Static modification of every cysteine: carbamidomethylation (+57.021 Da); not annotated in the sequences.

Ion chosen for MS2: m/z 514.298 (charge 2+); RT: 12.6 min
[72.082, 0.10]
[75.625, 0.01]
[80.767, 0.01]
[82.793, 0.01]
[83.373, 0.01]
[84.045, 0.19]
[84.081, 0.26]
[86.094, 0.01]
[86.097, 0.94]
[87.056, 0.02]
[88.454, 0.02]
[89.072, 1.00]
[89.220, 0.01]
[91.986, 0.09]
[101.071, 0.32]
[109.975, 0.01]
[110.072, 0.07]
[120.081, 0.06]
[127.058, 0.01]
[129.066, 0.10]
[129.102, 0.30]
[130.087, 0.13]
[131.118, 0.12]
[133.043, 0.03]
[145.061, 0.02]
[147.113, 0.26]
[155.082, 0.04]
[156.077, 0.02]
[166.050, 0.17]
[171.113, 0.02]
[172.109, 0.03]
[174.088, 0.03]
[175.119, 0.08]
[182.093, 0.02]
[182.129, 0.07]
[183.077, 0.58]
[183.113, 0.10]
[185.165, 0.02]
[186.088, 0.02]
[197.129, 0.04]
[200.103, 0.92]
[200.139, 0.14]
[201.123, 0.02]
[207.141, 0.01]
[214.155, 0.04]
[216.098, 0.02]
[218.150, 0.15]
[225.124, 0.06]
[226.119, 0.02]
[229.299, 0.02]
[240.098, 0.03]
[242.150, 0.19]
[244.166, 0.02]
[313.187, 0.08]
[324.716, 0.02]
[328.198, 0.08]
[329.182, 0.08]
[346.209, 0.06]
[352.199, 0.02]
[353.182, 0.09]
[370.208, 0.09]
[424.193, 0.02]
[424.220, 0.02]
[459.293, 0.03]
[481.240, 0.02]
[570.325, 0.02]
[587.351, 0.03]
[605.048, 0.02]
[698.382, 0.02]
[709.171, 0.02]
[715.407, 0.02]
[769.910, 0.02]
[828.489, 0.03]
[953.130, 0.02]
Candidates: {"AQLQQIQAK": "almost certain, 99%"}
Modifications: none
Chemical formula: C44H78N14O14
Calculated mass: 1026.5822 Da
Cleavages seen: 7 of 8
Precursor neutral mass: 1026.581 Da
Residues whose order the peaks leave open: A1-Q2
Peak assignments: immonium Q-NH3 = 84.045; immonium K-NH3 = 84.081; immonium L/I = 86.097; immonium Q = 101.071; y1-H2O = 129.102; y1-NH3 = 130.087; y1 = 147.113; a2 = 172.109; b2-H2O = 182.093; b2-NH3 = 183.077; b2 = 200.103; y2-H2O = 200.139; y2-NH3 = 201.123; int. QL-CO = 214.155; y2 = 218.150; int. QL = 242.150; b3 = 313.187; y3-H2O = 328.198; y3-NH3 = 329.182; y3 = 346.209; int. QLQ = 370.208; b4-NH3 = 424.220; y4 = 459.293; y5-NH3 = 570.325; y5 = 587.351; y6-NH3 = 698.382; y6 = 715.407; y7 = 828.489

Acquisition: Protein digestion was performed with trypsin. Spectra from Q Exactive, fragmentation method HCD.